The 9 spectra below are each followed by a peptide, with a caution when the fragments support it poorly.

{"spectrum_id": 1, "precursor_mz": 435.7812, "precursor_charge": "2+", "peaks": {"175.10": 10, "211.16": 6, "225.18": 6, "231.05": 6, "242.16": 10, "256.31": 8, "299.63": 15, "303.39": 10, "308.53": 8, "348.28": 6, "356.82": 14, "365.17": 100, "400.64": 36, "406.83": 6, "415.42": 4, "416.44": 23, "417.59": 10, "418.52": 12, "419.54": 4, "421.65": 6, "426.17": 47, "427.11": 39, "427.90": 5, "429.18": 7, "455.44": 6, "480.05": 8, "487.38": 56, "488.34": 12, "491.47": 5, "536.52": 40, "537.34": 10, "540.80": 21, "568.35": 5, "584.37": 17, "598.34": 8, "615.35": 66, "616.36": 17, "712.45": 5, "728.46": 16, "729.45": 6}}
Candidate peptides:
1) AAIQALKR 99%
Peak assignments: y6++ = 365.17 | y5+ = 615.35 | y4+ = 487.38 | y7++ = 400.64 | y3+ = 416.44 | y5+ 13C = 616.36 | y6+ = 728.46 | y4+ 13C = 488.34 | y1+ = 175.10 | y2+ = 303.39 | y5++ = 308.53 | b3+ = 256.31 | y5-NH3+ = 598.34 | y6+ 13C = 729.45 | b5+ = 455.44 | b6+ = 568.35

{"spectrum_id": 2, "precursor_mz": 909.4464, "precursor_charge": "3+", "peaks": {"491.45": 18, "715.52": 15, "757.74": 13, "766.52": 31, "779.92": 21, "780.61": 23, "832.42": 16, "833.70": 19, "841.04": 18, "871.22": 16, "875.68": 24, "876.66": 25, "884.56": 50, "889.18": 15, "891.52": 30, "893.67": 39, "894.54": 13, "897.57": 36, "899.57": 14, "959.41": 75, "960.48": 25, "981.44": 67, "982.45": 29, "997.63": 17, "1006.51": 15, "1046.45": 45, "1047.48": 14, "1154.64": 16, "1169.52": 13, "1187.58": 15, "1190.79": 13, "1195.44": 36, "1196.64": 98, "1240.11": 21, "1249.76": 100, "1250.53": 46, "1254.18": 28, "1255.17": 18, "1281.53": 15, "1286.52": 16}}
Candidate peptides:
1) GLTQNTTDKDLVNMC(mmts)SPFGPIISTK 90%
Peak assignments: b22++ = 1196.64 | y9+ or b9+ = 959.41 | y16++ or b16++ = 884.56 | y10+ = 1046.45 | y11+ = 1195.44 | b14++ = 766.52 | b23++ = 1240.11 | b15++ = 841.04 | b12+ = 1286.52 | b24-H2O++ = 1281.53 | b11+ or b22-H2O++ = 1187.58 | y7+ = 715.52 | y10+ 13C = 1047.48 | b11-H2O+ = 1169.52

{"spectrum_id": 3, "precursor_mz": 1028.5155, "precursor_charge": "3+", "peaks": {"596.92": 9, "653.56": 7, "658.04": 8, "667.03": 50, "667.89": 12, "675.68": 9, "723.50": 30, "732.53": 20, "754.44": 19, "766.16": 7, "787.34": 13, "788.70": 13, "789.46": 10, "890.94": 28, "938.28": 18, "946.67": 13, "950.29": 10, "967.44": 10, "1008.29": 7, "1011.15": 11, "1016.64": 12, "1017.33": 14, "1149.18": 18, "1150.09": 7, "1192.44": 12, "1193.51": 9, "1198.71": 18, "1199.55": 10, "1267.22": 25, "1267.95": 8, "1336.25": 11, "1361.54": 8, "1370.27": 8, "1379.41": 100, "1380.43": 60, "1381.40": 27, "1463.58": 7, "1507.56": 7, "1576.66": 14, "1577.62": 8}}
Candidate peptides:
1) ALNDHHVYLEGTLLKPNMVTAGQSC(mmts)PTK 90%
Peak assignments: y13+ = 1379.41 | y13+ 13C = 1380.43 | y24+++ = 890.94 | y23++ = 1267.22 | b13++ = 732.53 | y14++ = 754.44 | y9+ = 938.28 | y21++ = 1149.18 | y22++ = 1198.71 | b14+ = 1576.66 | b14++ = 788.70 | b7+ = 787.34 | b10+ = 1192.44 | y19++ = 1011.15 | b8+ = 950.29 | b10++ = 596.92 | b12++ = 675.68 | b10+ 13C = 1193.51 | b14+ 13C = 1577.62 | b25++ = 1370.27 | y7+ = 766.16 | y14+ = 1507.56 | b13+ = 1463.58

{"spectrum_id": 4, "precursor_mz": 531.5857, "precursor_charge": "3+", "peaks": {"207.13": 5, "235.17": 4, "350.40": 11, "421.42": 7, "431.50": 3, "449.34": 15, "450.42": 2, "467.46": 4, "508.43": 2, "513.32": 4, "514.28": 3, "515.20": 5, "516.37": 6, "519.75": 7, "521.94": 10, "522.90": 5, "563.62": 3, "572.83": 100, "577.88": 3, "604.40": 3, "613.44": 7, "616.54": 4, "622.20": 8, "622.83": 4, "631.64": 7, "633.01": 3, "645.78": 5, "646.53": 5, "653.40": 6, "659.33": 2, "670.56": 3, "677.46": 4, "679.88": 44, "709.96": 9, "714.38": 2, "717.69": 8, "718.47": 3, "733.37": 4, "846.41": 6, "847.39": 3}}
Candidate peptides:
1) SFDVPPPPMEPDHK 60%
Peak assignments: y10++ = 572.83 | y12++ = 679.88 | b4+ = 449.34 | y11++ = 622.20 | a2+ = 207.13 | b2+ = 235.17 | b4+ 13C = 450.42

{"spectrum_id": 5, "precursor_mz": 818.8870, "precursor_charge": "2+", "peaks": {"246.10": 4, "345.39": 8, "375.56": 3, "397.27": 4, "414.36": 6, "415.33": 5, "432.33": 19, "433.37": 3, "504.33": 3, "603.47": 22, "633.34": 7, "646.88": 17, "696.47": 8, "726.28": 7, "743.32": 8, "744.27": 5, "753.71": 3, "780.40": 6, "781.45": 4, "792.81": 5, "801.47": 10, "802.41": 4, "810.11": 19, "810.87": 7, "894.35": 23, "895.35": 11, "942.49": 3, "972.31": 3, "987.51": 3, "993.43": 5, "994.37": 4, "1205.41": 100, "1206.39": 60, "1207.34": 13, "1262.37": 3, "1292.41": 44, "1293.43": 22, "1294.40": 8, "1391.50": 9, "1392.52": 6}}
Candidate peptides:
1) MNVSPDVNFEELSR 99%
Peak assignments: y10+ = 1205.41 | y10+ 13C = 1206.39 | y11+ = 1292.41 | y7+ = 894.35 | y11+ 13C = 1293.43 | y10++ = 603.47 | prec-H2O++ = 810.11 | b4+ = 432.33 | y11++ = 646.88 | y7+ 13C = 895.35 | y12+ = 1391.50 | b3+ = 345.39 | y12++ = 696.47 | b7+ = 743.32 | y5+ = 633.34 | b7-NH3+ = 726.28 | y6+ = 780.40 | y12+ 13C = 1392.52 | y8+ = 993.43 | b2+ = 246.10 | y6+ 13C = 781.45 | y8+ 13C = 994.37 | y4+ = 504.33 | b4+ 13C = 433.37 | b11+ = 1262.37 | b9-NH3+ = 987.51

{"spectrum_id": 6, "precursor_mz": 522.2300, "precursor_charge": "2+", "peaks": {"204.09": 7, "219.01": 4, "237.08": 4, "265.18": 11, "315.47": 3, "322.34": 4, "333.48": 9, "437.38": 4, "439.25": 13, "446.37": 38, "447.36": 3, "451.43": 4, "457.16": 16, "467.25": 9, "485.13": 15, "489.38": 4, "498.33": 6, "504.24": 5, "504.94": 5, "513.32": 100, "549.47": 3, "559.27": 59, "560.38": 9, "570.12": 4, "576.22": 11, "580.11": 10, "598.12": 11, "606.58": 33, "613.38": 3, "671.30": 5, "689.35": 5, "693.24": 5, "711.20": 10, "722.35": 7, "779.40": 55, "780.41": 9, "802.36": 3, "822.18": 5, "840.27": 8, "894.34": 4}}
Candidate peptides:
1) C(mmts)DGYILEGK 99%
Peak assignments: prec-H2O++ = 513.32 | y5+ = 559.27 | y7+ = 779.40 | y4+ = 446.37 | b4+ = 485.13 | b5+ = 598.12 | b2+ = 265.18 | b5-H2O+ = 580.11 | b6+ = 711.20 | y7+ 13C = 780.41 | y5+ 13C = 560.38 | b7+ = 840.27 | y6+ = 722.35 | y2+ = 204.09 | b6-H2O+ = 693.24 | a2+ = 237.08 | y8+ = 894.34 | y4+ 13C = 447.36

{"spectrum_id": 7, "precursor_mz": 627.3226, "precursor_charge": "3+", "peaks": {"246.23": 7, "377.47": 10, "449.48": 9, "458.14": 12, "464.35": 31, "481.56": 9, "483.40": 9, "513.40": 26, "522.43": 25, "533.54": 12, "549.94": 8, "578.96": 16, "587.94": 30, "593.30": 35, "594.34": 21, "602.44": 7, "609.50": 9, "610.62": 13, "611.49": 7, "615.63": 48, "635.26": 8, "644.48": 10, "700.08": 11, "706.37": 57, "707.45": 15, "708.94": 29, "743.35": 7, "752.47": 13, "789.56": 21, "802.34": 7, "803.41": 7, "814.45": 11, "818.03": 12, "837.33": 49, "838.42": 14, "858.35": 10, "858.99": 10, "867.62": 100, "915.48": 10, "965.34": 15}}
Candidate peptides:
1) VGKPVIC(mmts)ATQMLESMVK 99%
Peak assignments: b16++ = 867.62 | y6+ = 706.37 | y7+ = 837.33 | y5+ = 593.30 | y4+ = 464.35 | b11++ = 587.94 | b13++ = 708.94 | b10-H2O++ = 513.40 | b10++ = 522.43 | y14-H2O++ = 789.56 | b11-H2O++ = 578.96 | y6+ 13C = 707.45 | y8+ = 965.34 | y7+ 13C = 838.42 | b14++ = 752.47 | b15++ = 818.03 | b9++ = 458.14 | b8+ = 814.45 | b13-H2O++ or y12++ = 700.08 | b12++ = 644.48 | b9+ = 915.48 | b9-H2O++ = 449.48 | y8++ = 483.40 | b7+ = 743.35 | y2+ = 246.23

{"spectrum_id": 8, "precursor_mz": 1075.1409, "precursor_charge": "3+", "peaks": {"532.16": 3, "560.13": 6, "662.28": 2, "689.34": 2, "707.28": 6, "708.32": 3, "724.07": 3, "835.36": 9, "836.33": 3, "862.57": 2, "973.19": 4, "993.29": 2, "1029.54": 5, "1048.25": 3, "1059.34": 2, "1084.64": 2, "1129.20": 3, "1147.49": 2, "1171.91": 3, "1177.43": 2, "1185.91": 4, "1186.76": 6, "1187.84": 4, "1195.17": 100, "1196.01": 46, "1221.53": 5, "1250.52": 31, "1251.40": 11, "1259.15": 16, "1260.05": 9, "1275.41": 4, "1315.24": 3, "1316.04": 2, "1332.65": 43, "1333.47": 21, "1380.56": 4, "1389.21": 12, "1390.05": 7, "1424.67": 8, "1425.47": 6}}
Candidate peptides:
1) C(mmts)PEALFQPSFLGMESC(mmts)GIHETVYNSIMK 90%
Peak assignments: y21++ = 1195.17 | y23++ = 1332.65 | y22-H2O++ or y22-NH3++ = 1250.52 | y22++ = 1259.15 | y24++ = 1389.21 | b7+ = 835.36 | y25++ = 1424.67 | b6+ = 707.28 | b5+ = 560.13 | y18++ = 1029.54 | y10+ = 1221.53 | y17++ = 973.19 | b6+ 13C = 708.32 | y9+ = 1084.64 | b6-H2O+ = 689.34

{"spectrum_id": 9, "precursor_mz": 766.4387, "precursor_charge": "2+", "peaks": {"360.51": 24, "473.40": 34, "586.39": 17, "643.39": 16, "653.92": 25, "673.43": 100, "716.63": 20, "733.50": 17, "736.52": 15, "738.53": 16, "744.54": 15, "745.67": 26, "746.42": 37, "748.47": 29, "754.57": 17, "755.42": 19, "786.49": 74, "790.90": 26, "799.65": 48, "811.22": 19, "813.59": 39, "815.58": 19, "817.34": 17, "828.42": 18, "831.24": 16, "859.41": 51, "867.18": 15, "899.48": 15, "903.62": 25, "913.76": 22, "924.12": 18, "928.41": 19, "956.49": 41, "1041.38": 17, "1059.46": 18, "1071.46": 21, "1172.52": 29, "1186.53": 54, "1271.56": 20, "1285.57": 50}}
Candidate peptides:
1) VFVDDGLISLIVNK 99%
Peak assignments: y6+ = 673.43 | y7+ = 786.49 | y11+ = 1186.53 | b8+ = 859.41 | y12+ = 1285.57 | y9+ = 956.49 | b7+ = 746.42 | y4+ = 473.40 | b11+ = 1172.52 | y10+ = 1071.46 | b12+ = 1271.56 | b9-H2O+ = 928.41 | b10+ = 1059.46 | b10-H2O+ = 1041.38 | y5+ = 586.39 | y12++ = 643.39 | y8+ = 899.48

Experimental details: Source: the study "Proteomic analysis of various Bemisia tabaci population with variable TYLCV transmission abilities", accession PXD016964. Sampled organism(s): Bemisia tabaci. Sample details: material: whole adult insects; medium: cotton seedlings. Proteolysis: trypsin. Data acquired on LTQ Orbitrap Velos. Fragments were measured at unit resolution, so match them within 0.5 m/z.